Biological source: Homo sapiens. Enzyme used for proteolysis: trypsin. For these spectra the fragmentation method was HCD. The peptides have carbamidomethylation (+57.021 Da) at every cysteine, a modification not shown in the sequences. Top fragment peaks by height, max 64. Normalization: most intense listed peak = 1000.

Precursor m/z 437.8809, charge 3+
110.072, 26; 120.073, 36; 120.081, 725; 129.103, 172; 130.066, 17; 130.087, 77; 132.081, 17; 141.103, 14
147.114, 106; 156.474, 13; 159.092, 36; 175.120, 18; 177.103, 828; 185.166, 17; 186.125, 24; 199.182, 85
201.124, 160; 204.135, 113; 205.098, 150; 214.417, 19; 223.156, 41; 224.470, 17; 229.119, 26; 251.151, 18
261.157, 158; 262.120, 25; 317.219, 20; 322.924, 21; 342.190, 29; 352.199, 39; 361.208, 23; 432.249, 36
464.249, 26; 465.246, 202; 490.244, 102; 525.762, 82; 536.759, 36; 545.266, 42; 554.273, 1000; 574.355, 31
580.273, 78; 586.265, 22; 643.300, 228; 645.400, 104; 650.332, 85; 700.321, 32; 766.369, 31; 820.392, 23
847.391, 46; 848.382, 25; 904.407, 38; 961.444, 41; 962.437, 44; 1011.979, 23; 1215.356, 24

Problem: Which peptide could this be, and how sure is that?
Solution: GFGAGRWN[+0.9840]GFGGK
Est. probability: 99%

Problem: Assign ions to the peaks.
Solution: F immonium at 120.081, y1-H2O at 129.103, y1-NH3 at 130.087, y1 at 147.114, W immonium at 159.092, a2 at 177.103, y2-H2O at 186.125, y2 at 204.135, b2 at 205.098, y3 at 261.157, b3 at 262.120, int. GAGR at 342.190, y5 at 465.246, y9^2+ at 490.244, y10^2+ at 525.762, y11^2+ at 554.273, y6 at 580.273, b8 at 847.391, b9 at 904.407

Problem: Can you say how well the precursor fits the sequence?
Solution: By calculation the m/z is 437.8791, which means an error of +4.0 ppm.

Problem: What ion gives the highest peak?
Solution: m/z 554.273 represents y11^2+, namely the last 11 residues (GAGRWNGFGGK), charge 2+.

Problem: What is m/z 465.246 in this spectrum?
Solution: At m/z 465.246: y5, corresponding to the last 5 residues (GFGGK), charge 1+.

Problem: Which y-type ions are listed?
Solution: y1, y2, y3, y5, y6, y9, y10 and y11.